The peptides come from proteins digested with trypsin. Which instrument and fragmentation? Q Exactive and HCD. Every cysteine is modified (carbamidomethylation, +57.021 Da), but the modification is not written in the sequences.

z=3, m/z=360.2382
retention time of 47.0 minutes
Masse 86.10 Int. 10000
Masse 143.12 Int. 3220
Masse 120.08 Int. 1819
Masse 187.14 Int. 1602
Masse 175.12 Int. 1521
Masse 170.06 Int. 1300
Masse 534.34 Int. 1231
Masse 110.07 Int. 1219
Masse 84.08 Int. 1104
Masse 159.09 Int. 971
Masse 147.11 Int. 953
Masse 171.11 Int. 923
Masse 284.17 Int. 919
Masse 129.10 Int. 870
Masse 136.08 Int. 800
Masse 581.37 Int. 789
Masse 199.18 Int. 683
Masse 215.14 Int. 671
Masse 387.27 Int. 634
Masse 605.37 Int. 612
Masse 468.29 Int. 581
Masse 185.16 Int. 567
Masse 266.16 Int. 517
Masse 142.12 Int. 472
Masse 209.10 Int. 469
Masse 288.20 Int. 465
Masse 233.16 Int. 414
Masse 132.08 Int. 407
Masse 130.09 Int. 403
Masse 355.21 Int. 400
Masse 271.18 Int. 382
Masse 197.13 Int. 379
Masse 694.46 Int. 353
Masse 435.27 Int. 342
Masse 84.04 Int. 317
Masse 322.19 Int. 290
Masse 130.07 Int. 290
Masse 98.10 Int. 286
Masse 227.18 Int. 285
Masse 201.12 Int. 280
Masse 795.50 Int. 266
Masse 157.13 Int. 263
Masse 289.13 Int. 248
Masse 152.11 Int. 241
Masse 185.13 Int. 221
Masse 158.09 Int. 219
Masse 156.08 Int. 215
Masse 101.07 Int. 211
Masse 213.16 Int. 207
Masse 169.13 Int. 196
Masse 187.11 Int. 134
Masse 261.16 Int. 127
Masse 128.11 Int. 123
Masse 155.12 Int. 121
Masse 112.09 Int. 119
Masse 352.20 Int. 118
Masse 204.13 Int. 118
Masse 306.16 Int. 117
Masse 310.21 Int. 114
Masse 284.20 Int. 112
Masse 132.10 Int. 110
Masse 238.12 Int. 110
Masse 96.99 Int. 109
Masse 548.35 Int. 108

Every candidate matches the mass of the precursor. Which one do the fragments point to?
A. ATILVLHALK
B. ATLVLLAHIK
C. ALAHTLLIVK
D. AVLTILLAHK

D = AVLTILLAHK.

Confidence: 99%
Fragment assignments:
L/I immonium	86.10
a2	143.12
internal LT-CO	187.14
H immonium	110.07
K-NH3 immonium	84.08
y1	147.11
b2	171.11
y2	284.17
y1-H2O	129.10
y5	581.37
internal IL-CO	199.18
internal LT	215.14
y4	468.29
internal VL-CO	185.16
y2-H2O	266.16
internal AH	209.10
y1-NH3	130.09
y3	355.21
internal LT-H2O	197.13
y6	694.46
internal LLAH	435.27
internal LAH	322.19
internal IL	227.18
y7	795.50
internal LA-CO	157.13
internal LA	185.13
internal VL	213.16
b3	284.20